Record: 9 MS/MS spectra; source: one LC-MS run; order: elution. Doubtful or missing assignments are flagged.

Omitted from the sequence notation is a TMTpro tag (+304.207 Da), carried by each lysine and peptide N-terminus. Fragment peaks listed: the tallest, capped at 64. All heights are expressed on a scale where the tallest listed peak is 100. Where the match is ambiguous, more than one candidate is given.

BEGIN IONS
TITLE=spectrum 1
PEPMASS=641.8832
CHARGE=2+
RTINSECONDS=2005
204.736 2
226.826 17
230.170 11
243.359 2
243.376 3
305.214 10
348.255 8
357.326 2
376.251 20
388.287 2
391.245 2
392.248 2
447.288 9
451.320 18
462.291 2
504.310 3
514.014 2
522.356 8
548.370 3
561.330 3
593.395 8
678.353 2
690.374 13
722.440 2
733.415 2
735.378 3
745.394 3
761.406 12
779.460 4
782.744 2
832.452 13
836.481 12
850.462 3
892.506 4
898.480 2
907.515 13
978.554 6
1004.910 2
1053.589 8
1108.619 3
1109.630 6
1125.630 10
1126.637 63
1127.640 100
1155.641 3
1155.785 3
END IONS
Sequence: AAGGEAAK
How sure: 99%
Calculated monoisotopic mass: 1281.7538 Da; Bonds covered: 7 of 7
Ion assignments: 305.214: whole tag | 348.255: a1 | 376.251: b1 | 447.288: b2 | 451.320: y1 | 504.310: b3 | 522.356: y2 | 561.330: b4 | 593.395: y3 | 690.374: b5 | 722.440: y4 | 733.415: a6 | 761.406: b6 | 779.460: y5 | 832.452: b7 | 836.481: y6 | 907.515: y7

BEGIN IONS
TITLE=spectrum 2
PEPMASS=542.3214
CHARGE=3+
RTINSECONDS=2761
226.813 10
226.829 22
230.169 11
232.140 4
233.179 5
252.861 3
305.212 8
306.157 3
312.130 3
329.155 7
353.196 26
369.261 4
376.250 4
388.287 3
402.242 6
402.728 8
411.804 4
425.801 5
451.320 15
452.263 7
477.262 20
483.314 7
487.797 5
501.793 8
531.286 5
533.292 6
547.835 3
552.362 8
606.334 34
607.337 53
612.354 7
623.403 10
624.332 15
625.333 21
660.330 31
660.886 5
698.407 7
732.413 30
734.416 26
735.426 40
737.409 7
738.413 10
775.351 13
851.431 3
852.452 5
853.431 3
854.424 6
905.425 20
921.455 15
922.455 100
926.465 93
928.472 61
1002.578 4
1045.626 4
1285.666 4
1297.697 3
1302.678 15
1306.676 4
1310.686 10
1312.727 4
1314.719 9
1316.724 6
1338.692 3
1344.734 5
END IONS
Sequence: KLN[Deamidated]EELNR
How sure: 65%
Ion assignments: 305.212: whole tag | 369.261: b1 2+ | 402.242: y3 | 425.801: b2 2+ | 483.314: b3 2+ | 531.286: y4 | 547.835: b4 2+ | 612.354: b5 2+ | 660.330: y5 | 775.351: y6

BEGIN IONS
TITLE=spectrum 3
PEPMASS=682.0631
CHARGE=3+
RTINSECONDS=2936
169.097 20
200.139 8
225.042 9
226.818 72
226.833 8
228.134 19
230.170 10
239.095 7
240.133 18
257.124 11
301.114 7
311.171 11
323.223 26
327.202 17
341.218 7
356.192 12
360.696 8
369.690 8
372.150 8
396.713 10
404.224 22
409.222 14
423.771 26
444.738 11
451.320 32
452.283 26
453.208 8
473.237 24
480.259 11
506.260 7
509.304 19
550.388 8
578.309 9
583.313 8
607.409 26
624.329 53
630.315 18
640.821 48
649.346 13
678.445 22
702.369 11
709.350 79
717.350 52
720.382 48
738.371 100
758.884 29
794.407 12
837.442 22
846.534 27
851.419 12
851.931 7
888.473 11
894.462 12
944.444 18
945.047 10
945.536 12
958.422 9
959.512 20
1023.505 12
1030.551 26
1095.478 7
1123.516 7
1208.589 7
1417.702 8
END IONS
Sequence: none found

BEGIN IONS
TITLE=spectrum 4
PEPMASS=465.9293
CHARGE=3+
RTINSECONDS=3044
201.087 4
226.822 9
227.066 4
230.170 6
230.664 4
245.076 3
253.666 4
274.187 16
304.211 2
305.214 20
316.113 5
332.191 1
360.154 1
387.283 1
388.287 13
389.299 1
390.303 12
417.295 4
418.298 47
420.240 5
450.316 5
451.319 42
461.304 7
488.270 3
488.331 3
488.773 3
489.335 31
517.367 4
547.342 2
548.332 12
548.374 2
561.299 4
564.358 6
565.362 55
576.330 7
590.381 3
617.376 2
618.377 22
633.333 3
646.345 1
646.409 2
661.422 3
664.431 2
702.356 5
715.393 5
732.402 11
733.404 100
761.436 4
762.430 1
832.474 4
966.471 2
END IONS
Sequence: DSRVPFDVR picked at isotope +1
How sure: 50%
Ion assignments: 274.187: y2 | 305.214: whole tag | 332.191: b3 2+ | 420.240: b1 | 488.270: y8 2+ | 488.773: y8 2+ isotope | 561.299: b7 2+ | 633.333: y5 | 646.345: b3-NH3 | 732.402: y6 | 733.404: y6 isotope

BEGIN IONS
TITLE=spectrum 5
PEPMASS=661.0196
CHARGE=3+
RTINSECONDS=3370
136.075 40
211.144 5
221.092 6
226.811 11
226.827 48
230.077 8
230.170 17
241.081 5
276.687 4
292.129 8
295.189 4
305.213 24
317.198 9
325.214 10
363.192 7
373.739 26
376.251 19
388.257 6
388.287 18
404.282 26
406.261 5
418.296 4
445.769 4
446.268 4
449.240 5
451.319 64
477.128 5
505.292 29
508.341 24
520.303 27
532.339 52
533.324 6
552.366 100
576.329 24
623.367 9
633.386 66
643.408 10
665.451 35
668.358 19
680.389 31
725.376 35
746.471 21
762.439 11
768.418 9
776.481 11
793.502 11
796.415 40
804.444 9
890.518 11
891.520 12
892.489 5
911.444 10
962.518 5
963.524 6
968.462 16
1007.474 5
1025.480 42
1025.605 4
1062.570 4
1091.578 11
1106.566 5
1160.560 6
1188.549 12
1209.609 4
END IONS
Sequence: AEYGAN[Deamidated]GGYQITK
How sure: 99%
Calculated monoisotopic mass: 1980.0450 Da; Bonds covered: 12 of 12; Source protein: Transcriptional regulator (Bd0184, Q6MRA7)
Ion assignments: 136.075: immonium Y | 221.092: internal YG | 230.077: internal N[Deamidated]GG | 276.687: y2 2+ | 292.129: internal YQ | 305.213: whole tag | 376.251: b1 | 388.257: y4-H2O 2+ | 451.319: y1 | 505.292: b2 | 552.366: y2 | 665.451: y3 | 668.358: b3 | 725.376: b4 | 768.418: a5 | 776.481: y4-NH3 | 793.502: y4 | 796.415: b5 | 911.444: b6 | 968.462: b7 | 1007.474: b8-H2O | 1025.480: b8 | 1188.549: b9

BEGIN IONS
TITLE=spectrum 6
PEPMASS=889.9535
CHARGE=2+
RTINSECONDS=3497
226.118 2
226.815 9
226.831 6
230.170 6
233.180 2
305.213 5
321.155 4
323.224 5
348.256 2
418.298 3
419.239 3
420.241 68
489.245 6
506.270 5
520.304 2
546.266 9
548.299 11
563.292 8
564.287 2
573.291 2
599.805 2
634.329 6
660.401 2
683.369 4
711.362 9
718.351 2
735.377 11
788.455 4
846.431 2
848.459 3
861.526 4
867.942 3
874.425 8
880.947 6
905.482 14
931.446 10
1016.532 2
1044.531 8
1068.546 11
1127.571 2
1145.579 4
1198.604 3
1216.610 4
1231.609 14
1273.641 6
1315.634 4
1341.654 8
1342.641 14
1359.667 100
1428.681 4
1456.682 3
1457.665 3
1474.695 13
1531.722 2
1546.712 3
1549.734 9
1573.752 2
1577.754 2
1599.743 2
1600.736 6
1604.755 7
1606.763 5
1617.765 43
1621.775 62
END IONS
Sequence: N[Deamidated]QYYGITAGPAYR
How sure: 99%
Calculated monoisotopic mass: 1777.8960 Da; Bonds covered: 9 of 12
Ion assignments: 226.118: internal AGP | 305.213: whole tag | 321.155: y2-NH3 | 420.241: b1 | 489.245: y4-NH3 | 506.270: y4 | 520.304: a2 | 546.266: y5-NH3 | 548.299: b2 | 563.292: y5 | 634.329: y6 | 683.369: a3 | 711.362: b3 | 718.351: y7-NH3 | 735.377: y7 | 846.431: a4 | 848.459: y8 | 874.425: b4 | 880.947: precursor-H2O 2+ | 905.482: y9 | 931.446: b5 | 1016.532: a6 | 1044.531: b6 | 1068.546: y10 | 1127.571: b7-H2O | 1145.579: b7 | 1198.604: b8-H2O | 1216.610: b8 | 1231.609: y11 | 1273.641: b9 | 1341.654: y12-H2O | 1342.641: y12-NH3 | 1359.667: y12

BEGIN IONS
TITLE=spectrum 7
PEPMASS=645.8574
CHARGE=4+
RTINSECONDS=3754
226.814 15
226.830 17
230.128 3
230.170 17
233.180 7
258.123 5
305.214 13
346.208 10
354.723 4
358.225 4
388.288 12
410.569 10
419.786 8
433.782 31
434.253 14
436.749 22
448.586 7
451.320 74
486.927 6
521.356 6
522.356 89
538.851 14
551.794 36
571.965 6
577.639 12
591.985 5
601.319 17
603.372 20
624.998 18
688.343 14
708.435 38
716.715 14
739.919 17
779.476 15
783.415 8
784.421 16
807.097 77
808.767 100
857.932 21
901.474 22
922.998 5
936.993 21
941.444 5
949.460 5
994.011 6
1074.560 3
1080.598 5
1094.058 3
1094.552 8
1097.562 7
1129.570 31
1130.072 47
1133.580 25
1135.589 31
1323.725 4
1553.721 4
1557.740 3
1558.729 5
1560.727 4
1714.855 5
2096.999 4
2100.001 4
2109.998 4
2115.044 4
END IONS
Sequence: EKPLETGDTEAAWAK with a sodium ion in place of a proton (+21.982 Da); the site is not settled
How sure: 90%
Source protein: Peptidoglycan-associated lipoprotein (pal, Q6MQ51)
Ion assignments: 230.128: internal AW-CO | 258.123: internal AW | 305.214: whole tag | 346.208: y3-NH3 2+ | 354.723: y3 2+ | 433.782: b2 2+ | 434.253: b1 | 451.320: y1 | 522.356: y2 | 538.851: b4 2+ | 551.794: y7 2+ | 603.372: b5 2+ | 688.343: y10 2+ | 708.435: y3 | 739.919: b8 2+ | 779.476: y4 | 857.932: y13 2+ | 901.474: b11 2+ | 936.993: b12 2+ | 1714.855: y13

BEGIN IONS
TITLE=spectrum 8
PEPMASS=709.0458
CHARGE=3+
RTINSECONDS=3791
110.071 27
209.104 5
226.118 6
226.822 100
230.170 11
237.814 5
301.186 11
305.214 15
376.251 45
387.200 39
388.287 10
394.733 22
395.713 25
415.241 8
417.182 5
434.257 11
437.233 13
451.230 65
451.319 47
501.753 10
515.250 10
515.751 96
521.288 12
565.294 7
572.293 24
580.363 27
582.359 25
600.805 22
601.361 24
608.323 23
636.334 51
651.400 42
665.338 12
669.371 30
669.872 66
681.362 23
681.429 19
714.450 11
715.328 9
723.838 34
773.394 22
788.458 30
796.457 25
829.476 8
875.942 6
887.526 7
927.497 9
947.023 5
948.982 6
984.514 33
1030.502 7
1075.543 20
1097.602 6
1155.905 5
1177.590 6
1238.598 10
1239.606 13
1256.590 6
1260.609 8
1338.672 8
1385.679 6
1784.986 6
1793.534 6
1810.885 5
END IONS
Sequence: APQIDMDYVHAEK
How sure: 99%
Calculated monoisotopic mass: 2124.1171 Da; Bonds covered: 10 of 12; Source protein: Thiol oxidoreductase (Bd0577, Q6MQA2)
Ion assignments: 110.071: immonium H | 305.214: whole tag | 376.251: b1 | 394.733: y4 2+ | 451.319: y1 | 580.363: y2 | 601.361: b3 | 651.400: y3 | 714.450: b4 | 773.394: b11 2+ | 788.458: y4 | 829.476: b5 | 887.526: y5 | 1075.543: b7 | 1238.598: b8 | 1239.606: b8 isotope

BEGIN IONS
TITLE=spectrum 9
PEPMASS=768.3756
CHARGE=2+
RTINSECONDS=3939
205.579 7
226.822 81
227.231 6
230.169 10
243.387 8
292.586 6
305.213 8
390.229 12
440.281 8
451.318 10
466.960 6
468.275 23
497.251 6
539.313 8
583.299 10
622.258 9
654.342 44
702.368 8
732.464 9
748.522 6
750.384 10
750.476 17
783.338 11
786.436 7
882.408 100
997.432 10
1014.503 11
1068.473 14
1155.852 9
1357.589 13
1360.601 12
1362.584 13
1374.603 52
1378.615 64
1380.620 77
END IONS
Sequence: YADVGSFD[Dehydrated]YGR
How sure: 30%
Alternatives: YADVGS[Dehydrated]FDYGR - 10%
Too few site-determining ions to place the modification firmly.
Ion assignments, taking the likeliest candidate: 305.213: whole tag | 440.281: a1 | 468.275: b1 | 539.313: b2 | 622.258: y5-NH3 | 654.342: b3 | 783.338: y7 | 882.408: y8 | 997.432: y9 | 1068.473: y10

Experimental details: The enzyme used for digestion was trypsin. Instrument used: Orbitrap Fusion Lumos.